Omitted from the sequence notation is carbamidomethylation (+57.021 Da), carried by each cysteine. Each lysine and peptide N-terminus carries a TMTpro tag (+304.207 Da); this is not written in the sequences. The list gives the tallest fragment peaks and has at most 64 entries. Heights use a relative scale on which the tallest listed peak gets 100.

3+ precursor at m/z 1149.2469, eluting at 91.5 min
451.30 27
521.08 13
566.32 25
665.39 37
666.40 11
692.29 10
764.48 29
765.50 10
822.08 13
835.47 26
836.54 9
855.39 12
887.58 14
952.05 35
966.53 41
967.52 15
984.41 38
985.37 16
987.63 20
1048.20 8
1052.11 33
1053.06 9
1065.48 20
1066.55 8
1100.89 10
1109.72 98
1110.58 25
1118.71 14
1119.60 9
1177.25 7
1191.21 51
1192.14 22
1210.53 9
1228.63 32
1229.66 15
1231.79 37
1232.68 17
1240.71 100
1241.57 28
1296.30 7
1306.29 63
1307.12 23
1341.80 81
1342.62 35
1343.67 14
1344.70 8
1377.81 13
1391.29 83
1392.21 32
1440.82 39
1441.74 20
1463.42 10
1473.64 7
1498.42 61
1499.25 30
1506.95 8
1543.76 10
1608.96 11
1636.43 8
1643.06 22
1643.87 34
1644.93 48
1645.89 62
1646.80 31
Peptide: EEEYEPEKMEAEDYVMAVVDK
Confidence: 99%
Other contenders: none in contention
Formula: C133[13C]21H240N26[15N]6O51S2 | Theoretical neutral mass: 3444.7138 Da | Precursor error: +1.5 ppm | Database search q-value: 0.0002 | Organism: Homo sapiens | Residues the ladder does not order: P6-E7
Matched peaks:
451.30 → y1
566.32 → y2
665.39 → y3
764.48 → y4
835.47 → y5
966.53 → y6
1065.48 → y7
1228.63 → y8
1343.67 → y9
1543.76 → y11
1118.71 → y14²⁺
1231.79 → y16²⁺
1296.30 → y17²⁺
1377.81 → y18²⁺
1506.95 → y20²⁺
692.29 → b3
855.39 → b4
984.41 → b5
1210.53 → b7
822.08 → b8²⁺
887.58 → b9²⁺
952.05 → b10²⁺
987.63 → b11²⁺
1052.11 → b12²⁺
1109.72 → b13²⁺
1191.21 → b14²⁺
1240.71 → b15²⁺
1306.29 → b16²⁺
1341.80 → b17²⁺
1391.29 → b18²⁺
1440.82 → b19²⁺
1498.42 → b20²⁺
666.40 → y3 isotope
765.50 → y4 isotope
836.54 → y5 isotope
967.52 → y6 isotope
985.37 → b5 isotope
1066.55 → y7 isotope
1229.66 → y8 isotope
1344.70 → y9 isotope

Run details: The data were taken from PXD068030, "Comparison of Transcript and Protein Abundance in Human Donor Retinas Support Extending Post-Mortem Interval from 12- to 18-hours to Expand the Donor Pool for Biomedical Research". Sample: Homo sapiens. Conditions of this sample: material: retina (macular punch inferior to fovea); mixed in multiplex: post-mortem interval 12 h and 18 h, 7 donors; fraction: high pH fraction 21% acetonitrile. Protease used: trypsin. Fragmentation: CID; instrument: Orbitrap Eclipse. The fragment scans are low resolution (about ±0.5 m/z).